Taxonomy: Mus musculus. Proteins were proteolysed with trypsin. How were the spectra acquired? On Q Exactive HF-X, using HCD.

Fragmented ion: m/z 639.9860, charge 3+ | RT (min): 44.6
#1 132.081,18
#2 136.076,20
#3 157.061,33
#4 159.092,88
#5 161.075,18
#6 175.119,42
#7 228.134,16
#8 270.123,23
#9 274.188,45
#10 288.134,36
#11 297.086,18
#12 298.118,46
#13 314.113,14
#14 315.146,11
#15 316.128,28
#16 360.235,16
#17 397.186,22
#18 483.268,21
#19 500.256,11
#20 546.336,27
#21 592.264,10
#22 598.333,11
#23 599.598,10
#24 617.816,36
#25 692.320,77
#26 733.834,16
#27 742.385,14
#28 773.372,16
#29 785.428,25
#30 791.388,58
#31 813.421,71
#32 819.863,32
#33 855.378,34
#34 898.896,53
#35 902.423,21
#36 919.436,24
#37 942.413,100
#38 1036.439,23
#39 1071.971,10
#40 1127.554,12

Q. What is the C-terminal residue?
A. R, arginine.

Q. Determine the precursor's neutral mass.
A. The neutral mass is 1916.936 Da, from (m/z − 1.00728) × 3.

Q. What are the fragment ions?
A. {"159.092": "W immonium", "692.320": "y6", "813.421": "b8", "791.388": "y7", "274.188": "y2", "175.119": "y1", "785.428": "a8", "919.436": "y8", "902.423": "y8-NH3", "228.134": "int. QV", "773.372": "y7-H2O", "742.385": "b7", "1127.554": "b10", "598.333": "b5", "500.256": "b9 2+", "315.146": "int. WQ"}

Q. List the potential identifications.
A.
1. REALQGSAWQVSSEDVR | 0.99

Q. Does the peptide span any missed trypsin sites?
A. 1; cleavage was missed after R1.

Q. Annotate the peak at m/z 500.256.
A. m/z 500.256 is due to b9 2+, that is, the first 9 residues (REALQGSAW), charge 2+.